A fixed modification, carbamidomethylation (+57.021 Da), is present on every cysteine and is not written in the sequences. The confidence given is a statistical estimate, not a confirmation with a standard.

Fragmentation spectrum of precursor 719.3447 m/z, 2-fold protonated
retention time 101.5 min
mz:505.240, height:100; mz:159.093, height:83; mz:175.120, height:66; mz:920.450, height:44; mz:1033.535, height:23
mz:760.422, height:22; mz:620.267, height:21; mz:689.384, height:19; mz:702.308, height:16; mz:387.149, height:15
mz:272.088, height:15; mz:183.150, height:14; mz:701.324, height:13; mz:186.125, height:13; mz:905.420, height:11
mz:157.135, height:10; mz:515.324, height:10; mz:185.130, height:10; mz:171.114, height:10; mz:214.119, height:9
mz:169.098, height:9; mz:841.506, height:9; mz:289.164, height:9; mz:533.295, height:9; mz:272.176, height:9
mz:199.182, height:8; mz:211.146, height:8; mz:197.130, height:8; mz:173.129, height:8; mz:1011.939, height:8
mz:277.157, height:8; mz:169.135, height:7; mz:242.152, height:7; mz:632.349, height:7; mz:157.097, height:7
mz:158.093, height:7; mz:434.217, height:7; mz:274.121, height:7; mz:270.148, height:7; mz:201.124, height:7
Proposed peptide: MSWLCAGVVCVR (0.99)
Modified residues: only the fixed ones | Monoisotopic mass: 1436.6727 Da | Precursor mass error: +1.5 ppm | Matched intensity: 48% | Cleavages seen: 8 of 11 | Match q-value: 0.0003 | From protein: Nuclear pore complex protein Nup154 (A0A8R2LXZ4) | Residues: 1070-1081 | Order not shown by the fragments: M1-W3, C10-V11
Fragment annotation: 157.10 (int. GV); 158.09 (y1-NH3); 159.09 (immonium W); 175.12 (y1); 274.12 (int. SW); 387.15 (b3-H2O); 434.22 (y3); 533.30 (y4); 632.35 (y5); 689.38 (y6); 760.42 (y7); 905.42 (b8); 920.45 (y8); 1033.54 (y9)

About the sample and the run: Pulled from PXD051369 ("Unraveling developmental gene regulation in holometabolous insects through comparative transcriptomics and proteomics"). The sample was prepared from Bombyx mori. Digest: trypsin. Which instrument and fragmentation? Orbitrap Exploris 480 and HCD.